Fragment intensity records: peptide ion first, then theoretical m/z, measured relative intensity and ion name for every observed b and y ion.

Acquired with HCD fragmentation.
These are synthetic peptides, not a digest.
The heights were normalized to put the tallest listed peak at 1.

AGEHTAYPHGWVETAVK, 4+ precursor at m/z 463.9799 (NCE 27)
129.066[0.05] [b2]
147.113[0.25] [y1]
209.637[0.03] [y4++]
246.181[0.13] [y2]
248.611[0.02] [b5++]
317.218[0.11] [y3]
403.181[0.04] [b11+++]
418.266[0.41] [y4]
482.717[0.05] [b9++]
496.215[0.04] [b5]
511.228[0.16] [b10++]
513.772[0.04] [y9++]
532.604[0.12] [y14+++]
547.309[0.20] [y5]
562.298[0.12] [y10++]
567.252[0.06] [b6]
575.618[0.05] [y15+++]
594.625[1.00] [y16+++]
604.268[0.35] [b11++]
643.830[0.05] [y11++]
646.377[0.09] [y6]
653.802[0.35] [b12++]
679.349[0.08] [y12++]
718.323[0.12] [b13++]
729.872[0.10] [y13++]
768.847[0.05] [b14++]
889.478[0.15] [y8]

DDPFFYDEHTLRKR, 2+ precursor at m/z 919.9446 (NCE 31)
175.119[0.12] [y1]
303.214[0.02] [y2]
328.114[0.02] [b3]
470.278[0.15] [y7++]
475.182[0.02] [b4]
609.323[0.01] [y9++]
622.251[0.01] [b5]
682.857[0.02] [y10++]
804.918[1.00] [y12++]
810.506[0.02] [y6]
862.431[0.10] [y13++]
939.548[0.04] [y7]
1664.770[0.02] [b13]

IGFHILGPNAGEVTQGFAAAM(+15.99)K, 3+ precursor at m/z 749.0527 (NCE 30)
147.113[0.15] [y1]
171.113[0.09] [b2]
294.148[0.25] [y2]
365.185[0.34] [y3]
418.245[0.05] [b8++]
420.208[0.09] [y8++]
436.222[0.35] [y4]
455.240[0.25] [b4]
470.731[0.09] [y9++]
475.266[0.27] [b9++]
507.260[0.34] [y5]
510.785[0.28] [b10++]
520.266[0.05] [y10++]
539.296[0.30] [b11++]
568.324[0.42] [b5]
603.817[0.54] [b12++]
653.351[0.06] [b13++]
654.328[0.23] [y6]
681.408[0.42] [b6]
703.875[0.15] [b14++]
711.349[1.00] [y7]
738.430[0.28] [b7]
796.415[0.08] [b16++]
839.408[0.34] [y8]
839.417[0.34] [y17++]
940.456[0.75] [y9]
949.525[0.21] [b9]
964.488[0.08] [y19++]
1020.562[0.25] [b10]
1039.524[0.22] [y10]
1077.584[0.23] [b11]
1206.627[0.55] [b12]
1225.588[0.07] [y12]
1305.695[0.10] [b13]
1406.743[0.05] [b14]

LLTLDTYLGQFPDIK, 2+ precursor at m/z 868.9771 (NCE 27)
147.113[0.48] [y1]
227.175[0.51] [b2]
260.197[0.28] [y2]
328.223[0.40] [b3]
472.277[0.65] [y4]
804.425[1.00] [y7]
1080.572[0.33] [y9]
1181.620[0.43] [y10]
1265.678[0.39] [b11]
1296.647[0.35] [y11]

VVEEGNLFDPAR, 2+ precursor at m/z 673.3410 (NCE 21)
175.119[0.16] [y1]
199.144[1.00] [b2]
328.187[0.44] [b3]
343.209[0.82] [y3]
457.229[0.31] [b4]
458.236[0.67] [y4]
514.251[0.12] [b5]
574.273[0.82] [y10++]
605.304[0.96] [y5]
623.807[0.29] [y11++]
628.294[0.25] [b6]
718.388[0.29] [y6]
741.378[0.32] [b7]
832.431[0.26] [y7]
888.446[0.32] [b8]
889.453[0.64] [y8]
1003.473[0.16] [b9]
1018.495[0.35] [y9]
1147.538[0.87] [y10]

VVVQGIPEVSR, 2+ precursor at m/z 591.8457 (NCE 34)
175.119[0.06] [y1]
199.144[0.57] [b2]
262.151[0.03] [y2]
294.161[0.08] [y5++]
298.213[0.06] [b3]
350.703[0.01] [y6++]
361.219[0.09] [y3]
426.271[0.01] [b4]
443.243[0.02] [y8++]
483.293[0.03] [b5]
490.262[0.02] [y4]
492.777[0.01] [y9++]
587.315[1.00] [y5]
596.377[0.01] [b6]
700.399[0.09] [y6]
757.420[0.76] [y7]
885.479[0.42] [y8]
984.547[0.41] [y9]
1083.616[0.02] [y10]

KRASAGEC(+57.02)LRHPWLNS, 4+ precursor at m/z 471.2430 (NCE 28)
106.050[0.58] [y1]
220.093[0.34] [y2]
333.177[0.09] [y3]
377.201[0.27] [b10+++]
422.888[0.51] [b11+++]
517.265[1.00] [b13+++]
554.960[0.79] [b14+++]
565.298[0.30] [b10++]
585.290[0.27] [y15+++]
592.974[0.88] [b15+++]
616.309[0.09] [y5]
633.828[0.77] [b11++]
775.394[0.19] [b13++]
831.936[0.09] [b14++]

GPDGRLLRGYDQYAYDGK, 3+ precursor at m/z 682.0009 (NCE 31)
147.113[0.20] [y1]
155.081[0.02] [b2]
204.134[1.00] [y2]
270.108[0.03] [b3]
319.161[0.22] [y3]
327.130[0.01] [b4]
433.254[0.05] [b8++]
461.764[0.01] [b9++]
482.225[0.11] [y4]
483.231[0.04] [b5]
543.296[0.01] [b10++]
553.262[0.05] [y5]
596.315[0.01] [b6]
600.810[0.65] [b11++]
664.839[0.21] [b12++]
709.399[0.01] [b7]
716.325[0.04] [y6]
724.844[0.01] [y12++]
746.371[0.18] [b13++]
781.386[0.03] [y13++]
781.889[0.32] [b14++]
844.384[0.06] [y7]
863.421[0.17] [b15++]
887.947[0.01] [y15++]
920.934[0.90] [b16++]
949.445[0.18] [b17++]
1179.495[0.01] [y10]
1200.612[0.01] [b11]

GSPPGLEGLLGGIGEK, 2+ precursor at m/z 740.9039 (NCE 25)
145.061[0.01] [b2]
147.113[0.01] [y1]
242.114[0.01] [b3]
333.177[0.01] [y3]
339.166[0.01] [b4]
503.282[0.01] [y5]
509.272[0.01] [b6]
560.304[0.02] [y6]
620.351[0.01] [y13++]
638.314[0.02] [b7]
668.877[1.00] [y14++]
673.388[0.01] [y7]
712.393[0.01] [y15++]
786.472[0.01] [y8]
808.420[0.01] [b9]
843.493[0.02] [y9]
921.504[0.01] [b10]
972.536[0.02] [y10]
1142.642[0.01] [y12]
1239.694[0.05] [y13]

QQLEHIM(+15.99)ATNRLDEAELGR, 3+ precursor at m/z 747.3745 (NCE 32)
175.119[1.00] [y1]
257.124[0.62] [b2]
345.224[0.60] [y3]
529.783[0.31] [y9++]
545.304[0.51] [y5]
672.847[0.66] [y12++]
674.347[0.93] [y6]
746.365[0.55] [y13++]
789.374[0.51] [y7]
802.907[0.60] [y14++]
871.436[0.81] [y15++]
935.957[0.84] [y16++]
992.499[0.88] [y17++]